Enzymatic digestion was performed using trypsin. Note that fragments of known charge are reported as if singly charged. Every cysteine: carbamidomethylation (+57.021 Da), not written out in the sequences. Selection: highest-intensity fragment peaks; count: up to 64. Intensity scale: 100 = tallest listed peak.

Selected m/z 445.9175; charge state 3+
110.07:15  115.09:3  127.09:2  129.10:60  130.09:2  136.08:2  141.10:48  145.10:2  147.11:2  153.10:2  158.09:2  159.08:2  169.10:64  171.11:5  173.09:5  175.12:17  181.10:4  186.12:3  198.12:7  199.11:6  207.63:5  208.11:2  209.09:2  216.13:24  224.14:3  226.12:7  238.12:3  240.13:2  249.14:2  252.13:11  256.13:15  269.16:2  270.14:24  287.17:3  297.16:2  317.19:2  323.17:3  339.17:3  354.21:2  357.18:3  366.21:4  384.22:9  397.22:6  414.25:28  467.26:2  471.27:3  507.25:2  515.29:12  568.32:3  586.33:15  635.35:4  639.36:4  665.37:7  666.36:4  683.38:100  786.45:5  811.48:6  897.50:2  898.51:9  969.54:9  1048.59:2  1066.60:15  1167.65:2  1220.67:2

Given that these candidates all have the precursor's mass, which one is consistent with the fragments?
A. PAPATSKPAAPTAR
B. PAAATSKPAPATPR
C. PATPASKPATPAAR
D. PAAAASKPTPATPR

The answer is C. b and y ions matched to peaks: 8 for A, 4 for B, 14 for C and 4 for D.

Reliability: 99%
Identified fragments:
| m/z | ion |
|---|---|
| 141.10 | a2 |
| 145.10 | AT-CO internal |
| 158.09 | y1-NH3 |
| 159.08 | AS internal |
| 169.10 | b2 |
| 171.11 | TP-CO internal |
| 173.09 | AT internal |
| 175.12 | y1 |
| 181.10 | TP-H2O internal |
| 198.12 | SK-H2O internal |
| 199.11 | TP internal |
| 207.63 | y4²⁺ |
| 216.13 | SK internal |
| 238.12 | PAS-H2O internal |
| 240.13 | PAA internal |
| 249.14 | y5-H2O²⁺ |
| 252.13 | b3-H2O |
| 256.13 | PAS internal |
| 269.16 | ASK-H2O internal |
| 270.14 | b3 |
| 287.17 | ASK internal |
| 317.19 | y3 |
| 357.18 | TPAS internal |
| 384.22 | PASK internal |
| 397.22 | y4-NH3 |
| 414.25 | y4 |
| 507.25 | b6-H2O |
| 515.29 | y5 |
| 568.32 | y6-H2O |
| 586.33 | y6 |
| 635.35 | b7-H2O |
| 665.37 | y7-H2O |
| 666.36 | y7-NH3 |
| 683.38 | y7 |
| 811.48 | y8 |
| 898.51 | y9 |
| 969.54 | y10 |
| 1048.59 | y11-H2O |
| 1066.60 | y11 |
| 1167.65 | y12 |
| 1220.67 | y13-H2O |